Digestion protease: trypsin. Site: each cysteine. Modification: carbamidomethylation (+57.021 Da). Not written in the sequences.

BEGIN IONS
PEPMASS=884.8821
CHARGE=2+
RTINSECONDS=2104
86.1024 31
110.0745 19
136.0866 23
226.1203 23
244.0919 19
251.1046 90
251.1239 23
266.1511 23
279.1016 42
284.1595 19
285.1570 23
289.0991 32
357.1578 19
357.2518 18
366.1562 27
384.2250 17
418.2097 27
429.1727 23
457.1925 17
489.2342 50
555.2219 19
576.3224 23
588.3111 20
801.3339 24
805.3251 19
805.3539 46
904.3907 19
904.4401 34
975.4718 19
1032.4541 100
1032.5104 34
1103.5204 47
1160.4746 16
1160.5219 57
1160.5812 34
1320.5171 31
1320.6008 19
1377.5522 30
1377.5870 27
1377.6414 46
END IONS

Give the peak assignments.
418.2097: y3, 489.2342: y4, 588.3111: y5, 805.3539: y7, 904.4401: y8, 975.4718: y9, 1032.5104: y10, 1103.5204: y11, 1160.5219: y12, 1320.6008: y13, 1377.5870: y14, 279.1016: b2, 251.1046: a2, 244.0919: internal NE, 285.1570: internal VAN, 289.0991: internal CGA

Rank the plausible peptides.
* DYLGCGAGAVGCVANER [0.99]

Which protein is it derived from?
Heme chaperone HemW (EC547_05575, A0AB37UYU3, Helicobacter pylori), residues 252 to 268 (not unique: other genes encoding it, 32).